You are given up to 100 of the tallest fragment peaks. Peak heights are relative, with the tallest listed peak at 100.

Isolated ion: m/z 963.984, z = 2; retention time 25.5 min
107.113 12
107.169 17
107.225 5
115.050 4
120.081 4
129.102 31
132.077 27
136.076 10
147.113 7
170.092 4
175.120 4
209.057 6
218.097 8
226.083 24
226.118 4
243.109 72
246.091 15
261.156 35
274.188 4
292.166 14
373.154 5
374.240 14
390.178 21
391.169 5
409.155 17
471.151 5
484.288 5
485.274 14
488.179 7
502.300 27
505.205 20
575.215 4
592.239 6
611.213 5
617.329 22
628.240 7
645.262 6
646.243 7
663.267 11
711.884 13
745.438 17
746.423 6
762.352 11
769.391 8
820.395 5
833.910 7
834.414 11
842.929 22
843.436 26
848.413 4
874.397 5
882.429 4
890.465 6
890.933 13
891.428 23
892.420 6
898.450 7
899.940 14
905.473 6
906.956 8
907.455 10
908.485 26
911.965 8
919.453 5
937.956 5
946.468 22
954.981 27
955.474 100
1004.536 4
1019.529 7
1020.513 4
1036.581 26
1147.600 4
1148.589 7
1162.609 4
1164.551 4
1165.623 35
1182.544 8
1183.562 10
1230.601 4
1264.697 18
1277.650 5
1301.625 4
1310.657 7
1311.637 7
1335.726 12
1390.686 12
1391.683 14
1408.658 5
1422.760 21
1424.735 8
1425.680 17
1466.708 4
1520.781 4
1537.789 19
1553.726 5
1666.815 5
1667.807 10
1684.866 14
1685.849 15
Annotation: 147.113 -> y1, 261.156 -> y2, 374.240 -> y3, 502.300 -> y4, 617.329 -> y5, 908.485 -> y7, 1036.581 -> y8, 1165.623 -> y9, 1264.697 -> y10, 1335.726 -> y11, 1422.760 -> y12, 711.884 -> y12(2+), 1537.789 -> y13, 769.391 -> y13(2+), 1684.866 -> y14, 842.929 -> y14(2+), 906.956 -> y15(2+), 243.109 -> b2, 390.178 -> b3, 505.205 -> b4, 592.239 -> b5, 663.267 -> b6, 762.352 -> b7, 1182.544 -> b10, 1310.657 -> b11, 1425.680 -> b12, 1553.726 -> b13, 1666.815 -> b14, 833.910 -> b14(2+), 890.933 -> b15(2+), 129.102 -> y1-H2O, 484.288 -> y4-H2O, 485.274 -> y4-NH3, 890.465 -> y7-H2O, 1147.600 -> y9-H2O, 1148.589 -> y9-NH3, 1520.781 -> y13-NH3, 1667.807 -> y14-NH3, 834.414 -> y14-NH3(2+), 898.450 -> y15-NH3(2+), 226.083 -> b2-NH3, 373.154 -> b3-NH3, 488.179 -> b4-NH3, 575.215 -> b5-NH3, 645.262 -> b6-H2O, 646.243 -> b6-NH3, 1164.551 -> b10-H2O, 1408.658 -> b12-NH3, 882.429 -> b15-NH3(2+), 954.981 -> precursor-H2O(2+), 955.474 -> precursor-NH3(2+), 292.166 -> int. KY, 120.081 -> immonium F, 136.076 -> immonium Y, 843.436 -> y14(2+) isotope, 891.428 -> b15(2+) isotope, 907.455 -> y15(2+) isotope
Assignment: NQFDSAVEKYKDQLNK (high)
Modifications: none; Species: Methanococcus maripaludis; Neutral mass: 1925.953 Da

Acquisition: The study covers Nitratidesulfovibrio vulgaris str. Hildenborough and Methanococcus maripaludis S2. Protease: trypsin. Recorded with HCD fragmentation (instrument: Orbitrap Exploris 480).